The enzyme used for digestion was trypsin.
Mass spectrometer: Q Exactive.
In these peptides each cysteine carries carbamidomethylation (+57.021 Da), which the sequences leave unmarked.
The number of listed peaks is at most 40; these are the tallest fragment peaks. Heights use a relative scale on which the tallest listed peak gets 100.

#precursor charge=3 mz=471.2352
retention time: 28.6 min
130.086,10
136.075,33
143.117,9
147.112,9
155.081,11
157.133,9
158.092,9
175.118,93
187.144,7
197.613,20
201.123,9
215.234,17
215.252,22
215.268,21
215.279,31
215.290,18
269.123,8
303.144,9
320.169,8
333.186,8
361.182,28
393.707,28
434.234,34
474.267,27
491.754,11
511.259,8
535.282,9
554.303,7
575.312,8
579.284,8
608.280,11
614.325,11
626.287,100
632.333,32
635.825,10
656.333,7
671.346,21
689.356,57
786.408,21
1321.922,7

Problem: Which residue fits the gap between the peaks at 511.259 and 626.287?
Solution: Gap 115.028: aspartate (D), residue mass 115.027.

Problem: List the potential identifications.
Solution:
#1 ERGPADPGGTLADR (high)

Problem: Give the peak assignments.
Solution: 175.118 is y1 +R, 361.182 is y3 +AD, 474.267 is y4 +L, 575.312 is y5 +T, 632.333 is y6 +G, 689.356 is y7 +G, 786.408 is y8 +P, 393.707 is y8^2, 511.259 is b5, 626.287 is b6 +D, 158.092 is y1-17, 614.325 is y6-18, 671.346 is y7-18, 269.123 is b2-17, 608.280 is b6-18, 155.081 is int(GP)